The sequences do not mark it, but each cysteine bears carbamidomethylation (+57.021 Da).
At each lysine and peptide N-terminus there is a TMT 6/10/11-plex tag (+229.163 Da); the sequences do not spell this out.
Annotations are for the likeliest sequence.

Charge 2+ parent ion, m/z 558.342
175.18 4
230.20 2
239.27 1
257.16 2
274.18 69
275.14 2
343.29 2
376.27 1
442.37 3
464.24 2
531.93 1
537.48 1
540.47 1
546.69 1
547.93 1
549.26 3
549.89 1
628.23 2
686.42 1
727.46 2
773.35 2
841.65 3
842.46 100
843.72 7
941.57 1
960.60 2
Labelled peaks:
- y1, 175.18
- y2-NH3, 257.16
- y2, 274.18
- b1, 343.29
- b2, 442.37
- prec-H2O²⁺, 549.26
- b4, 727.46
- y6, 773.35
- b5, 842.46
- b6, 941.57
Peptide: LVWVDVR (99%)
Modified residues: only the fixed ones; Chemical formula: C50[13C]4H87N12[15N]O12; Bond coverage: 5 of 6; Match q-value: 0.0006; Protein match: Uncharacterized protein (PAPYR_3244, A0ABQ8UN42); Residues: 1109-1115; Protein's organism: Paratrimastix pyriformis; Precursor neutral mass: 1114.669 Da

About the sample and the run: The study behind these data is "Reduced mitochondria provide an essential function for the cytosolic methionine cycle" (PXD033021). The sample originates from Paratrimastix pyriformis. Sample conditions: material: cells; tmt channels: differential centrifugation subcellular fractions (LOPIT). The protein sample was treated with trypsin for digestion. Instrument: Orbitrap Fusion; fragmentation: CID. Low-resolution MS/MS; allow 0.5 m/z on fragment masses.